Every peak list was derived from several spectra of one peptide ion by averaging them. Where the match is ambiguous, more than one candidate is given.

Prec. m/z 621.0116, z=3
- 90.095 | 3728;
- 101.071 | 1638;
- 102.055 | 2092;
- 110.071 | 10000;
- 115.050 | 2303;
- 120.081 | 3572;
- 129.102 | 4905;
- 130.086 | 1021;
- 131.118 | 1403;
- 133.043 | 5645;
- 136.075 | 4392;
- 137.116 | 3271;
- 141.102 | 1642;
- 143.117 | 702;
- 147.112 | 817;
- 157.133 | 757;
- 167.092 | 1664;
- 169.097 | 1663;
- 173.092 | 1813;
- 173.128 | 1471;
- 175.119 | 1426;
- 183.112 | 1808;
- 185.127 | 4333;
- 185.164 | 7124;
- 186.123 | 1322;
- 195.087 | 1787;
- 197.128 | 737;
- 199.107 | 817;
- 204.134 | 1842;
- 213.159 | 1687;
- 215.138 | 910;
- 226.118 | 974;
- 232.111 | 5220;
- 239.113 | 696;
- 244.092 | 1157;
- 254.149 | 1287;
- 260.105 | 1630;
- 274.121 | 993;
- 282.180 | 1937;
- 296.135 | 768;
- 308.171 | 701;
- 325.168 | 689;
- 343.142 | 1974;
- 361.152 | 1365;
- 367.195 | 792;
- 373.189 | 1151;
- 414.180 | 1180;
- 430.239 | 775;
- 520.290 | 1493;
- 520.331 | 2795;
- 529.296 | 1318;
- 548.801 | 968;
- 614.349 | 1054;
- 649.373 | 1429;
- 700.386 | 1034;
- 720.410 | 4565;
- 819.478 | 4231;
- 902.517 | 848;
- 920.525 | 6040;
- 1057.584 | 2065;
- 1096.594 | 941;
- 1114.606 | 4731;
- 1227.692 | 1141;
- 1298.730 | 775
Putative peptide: VLC[Carbamidomethyl]VTALGHTVAEAQK[Label:13C(6)15N(2)]R
Conf.: 55%
Other candidates: another sequence or form - 45%
Fragment annotation: imm. Q 101.071, imm. E 102.055, imm. H 110.071, imm. C(cam) 133.043, y1 175.119, a2 185.164, b2 213.159, b3 373.189

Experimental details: The analysed material came from Escherichia coli. The experiment used HCD for fragmentation.